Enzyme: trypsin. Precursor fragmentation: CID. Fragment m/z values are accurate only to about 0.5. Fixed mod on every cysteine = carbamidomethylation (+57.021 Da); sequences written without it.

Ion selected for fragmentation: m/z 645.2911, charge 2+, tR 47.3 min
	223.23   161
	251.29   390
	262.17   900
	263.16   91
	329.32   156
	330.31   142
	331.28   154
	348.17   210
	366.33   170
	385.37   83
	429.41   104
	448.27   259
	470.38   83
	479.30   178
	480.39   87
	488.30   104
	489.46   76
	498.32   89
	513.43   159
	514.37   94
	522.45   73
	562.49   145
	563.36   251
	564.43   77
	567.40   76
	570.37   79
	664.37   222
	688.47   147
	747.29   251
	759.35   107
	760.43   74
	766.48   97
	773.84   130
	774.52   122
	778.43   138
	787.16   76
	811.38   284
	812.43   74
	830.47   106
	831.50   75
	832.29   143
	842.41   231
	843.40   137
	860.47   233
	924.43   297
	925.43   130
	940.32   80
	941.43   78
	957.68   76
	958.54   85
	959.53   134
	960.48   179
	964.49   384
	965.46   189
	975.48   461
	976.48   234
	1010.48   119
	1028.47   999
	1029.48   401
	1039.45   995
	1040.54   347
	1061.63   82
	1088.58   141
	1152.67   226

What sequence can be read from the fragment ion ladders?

The neutral mass of the precursor (m/z 645.2911, 2+) is 1288.568 Da.

y series read C-terminus first; origin at water plus a proton (19.018):
y2 262.17: +243.15 = a mass that would fit D + K/Q, or E + N, or G + W, or R + S
y? 448.27: +186.10 = a mass that would fit W, or A + D, or E + G, or S + V
y? 563.36: +115.09 = D
y? 664.37: +101.01 = T
y? 811.38: +147.01 = a mass that would fit F, or M(+15.99)
y? 924.43: +113.05 = L/I
y? 1039.45: +115.02 = D
y? 1152.67: +113.22 = L/I
Spacing between the final y ion and MH+: 136.90 = H

b series, N-terminal end first, starting from the mass of a proton (1.007):
b2 251.29: +250.28 = a mass that would fit H + L/I, or S + Y
b3 366.33: +115.04 = D
b4 479.30: +112.97 = L/I
b? 842.41: +363.11 = an unread stretch
b? 1028.47: +186.06 = a mass that would fit W, or A + D, or E + G, or S + V
Going from the last b ion to the whole peptide (MH+ minus water): 243.09 = a mass that would fit D + K/Q, or E + N, or G + W, or R + S

Together the steps give HLDL[147.01]TD[186.06][243.15], with each open stretch written as its mass. L stands for leucine or isoleucine, which have the same mass.

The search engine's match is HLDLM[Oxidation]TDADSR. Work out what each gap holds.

The gap of 147.01 is M[Oxidation], calculated 147.035.
The gap of 186.06 is AD, calculated 186.064.
The gap of 243.15 is SR, calculated 243.133.
Calculated mass 1288.572 Da; observed 1288.568 Da.

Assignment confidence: almost certain, 99%
Fragment ions:
262.17 → y(2)+
448.27 → y(4)+
563.36 → y(5)+
664.37 → y(6)+
811.38 → y(7)+
924.43 → y(8)+
1039.45 → y(9)+
1152.67 → y(10)+
251.29 → b(2)+
366.33 → b(3)+
479.30 → b(4)+
842.41 → b(7)+
1028.47 → b(9)+
348.17 → b(3)-H2O+
1010.48 → b(9)-H2O+
223.23 → a(2)+
564.43 → y(5)+ M+1
812.43 → y(7)+ M+1
843.40 → b(7)+ M+1
925.43 → y(8)+ M+1
1029.48 → b(9)+ M+1
1040.54 → y(9)+ M+1